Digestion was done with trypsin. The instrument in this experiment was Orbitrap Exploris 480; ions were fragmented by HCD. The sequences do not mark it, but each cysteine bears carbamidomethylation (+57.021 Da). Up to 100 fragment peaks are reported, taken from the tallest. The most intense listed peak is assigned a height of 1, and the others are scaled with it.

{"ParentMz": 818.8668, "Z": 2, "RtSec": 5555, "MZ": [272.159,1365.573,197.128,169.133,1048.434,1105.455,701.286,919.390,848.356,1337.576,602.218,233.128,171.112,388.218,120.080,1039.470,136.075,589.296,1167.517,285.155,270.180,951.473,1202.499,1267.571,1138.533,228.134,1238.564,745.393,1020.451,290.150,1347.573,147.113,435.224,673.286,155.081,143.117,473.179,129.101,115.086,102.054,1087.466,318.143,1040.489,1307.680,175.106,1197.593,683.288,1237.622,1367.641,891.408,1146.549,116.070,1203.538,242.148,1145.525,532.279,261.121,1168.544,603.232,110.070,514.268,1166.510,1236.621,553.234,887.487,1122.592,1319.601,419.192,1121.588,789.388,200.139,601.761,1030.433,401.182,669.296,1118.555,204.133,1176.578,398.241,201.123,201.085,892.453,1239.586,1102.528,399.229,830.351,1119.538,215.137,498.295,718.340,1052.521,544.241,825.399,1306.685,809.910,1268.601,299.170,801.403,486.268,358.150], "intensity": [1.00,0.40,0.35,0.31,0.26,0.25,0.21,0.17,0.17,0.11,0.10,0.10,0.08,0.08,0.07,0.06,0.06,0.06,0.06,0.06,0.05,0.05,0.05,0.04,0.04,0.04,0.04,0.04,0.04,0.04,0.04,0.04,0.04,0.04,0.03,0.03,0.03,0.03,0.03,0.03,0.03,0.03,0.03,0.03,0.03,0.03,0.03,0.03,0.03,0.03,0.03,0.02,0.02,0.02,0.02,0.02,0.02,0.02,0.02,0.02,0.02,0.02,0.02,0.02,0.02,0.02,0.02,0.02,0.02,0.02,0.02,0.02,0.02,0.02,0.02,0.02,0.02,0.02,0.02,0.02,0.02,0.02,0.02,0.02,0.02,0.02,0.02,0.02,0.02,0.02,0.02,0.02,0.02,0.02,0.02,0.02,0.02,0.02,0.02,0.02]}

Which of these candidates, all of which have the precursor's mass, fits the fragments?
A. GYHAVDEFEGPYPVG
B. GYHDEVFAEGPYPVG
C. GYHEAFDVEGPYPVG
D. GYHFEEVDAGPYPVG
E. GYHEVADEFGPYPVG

Option B: GYHDEVFAEGPYPVG. Matches (b and y ions) = 15 for A, 19 for B, 15 for C, 13 for D and 13 for E.

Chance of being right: 99%
Ion assignments: {"102.05": "Imm-E", "110.07": "Imm-H", "120.08": "Imm-F", "136.08": "Imm-Y", "155.08": "int. GP", "169.13": "int. PV-CO", "175.11": "y2", "197.13": "int. PV", "201.09": "int. AE", "233.13": "int. PY-CO", "261.12": "int. PY", "272.16": "y3", "318.14": "int. GPY", "358.15": "b3", "435.22": "y4", "473.18": "b4", "532.28": "y5", "553.23": "b10++", "589.30": "y6", "601.76": "b11++", "602.22": "b5", "683.29": "b12++", "701.29": "b6", "718.34": "y7", "830.35": "b7-H2O", "848.36": "b7", "919.39": "b8", "1030.43": "b9-H2O", "1048.43": "b9", "1105.46": "b10", "1146.55": "y11-H2O", "1202.50": "b11", "1337.58": "a12", "1347.57": "b12-H2O", "1365.57": "b12"}
Likely co-fragmented peptide: VANLANCFPM(ox)IPSGK/2 at m/z 817.91, with y1 147.11, b2 171.11, y2 204.13, b3 285.16, y4 388.22, b4 398.24, y7 745.39, y8 892.45